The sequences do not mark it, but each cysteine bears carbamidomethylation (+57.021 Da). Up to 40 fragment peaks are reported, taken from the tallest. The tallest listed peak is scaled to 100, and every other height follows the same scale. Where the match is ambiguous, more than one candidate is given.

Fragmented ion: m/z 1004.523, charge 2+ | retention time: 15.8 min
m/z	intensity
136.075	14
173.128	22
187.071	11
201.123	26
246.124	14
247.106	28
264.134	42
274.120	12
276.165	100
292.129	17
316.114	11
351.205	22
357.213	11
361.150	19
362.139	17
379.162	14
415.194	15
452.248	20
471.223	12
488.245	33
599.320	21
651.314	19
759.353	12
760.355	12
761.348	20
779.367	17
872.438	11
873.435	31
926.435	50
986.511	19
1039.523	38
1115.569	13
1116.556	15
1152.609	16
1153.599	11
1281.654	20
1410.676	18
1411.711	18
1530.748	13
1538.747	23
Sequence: SLVGLQEELLFQYPDTR [very high]
Mods: none
Elemental formula: C91H142N22O29
Monoisotopic mass: 2007.0313 Da
Intensity explained: 51%
Bond coverage: 12 of 16
Measured neutral mass: 2007.031 Da
Interpreted peaks: 136.075 [imm(Y)], 173.128 [a2], 201.123 [b2], 276.165 [y2], 357.213 [b4], 471.223 [y4-NH3], 488.245 [y4], 651.314 [y5], 761.348 [y6-H2O], 779.367 [y6], 926.435 [y7], 1039.523 [y8], 1152.609 [y9], 1281.654 [y10], 1410.676 [y11], 1538.747 [y12]
Likely interfering peptide: QYSVGEEVEILCFTGFK [z=2] - 292.129 [b2], 351.205 [y3], 379.162 [b3], 452.248 [y4], 599.320 [y5], 759.353 [y6], 872.438 [y7]

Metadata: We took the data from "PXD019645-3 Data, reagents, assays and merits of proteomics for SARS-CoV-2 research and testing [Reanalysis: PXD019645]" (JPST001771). Proteolysis: trypsin. The instrument used was Orbitrap Fusion Lumos.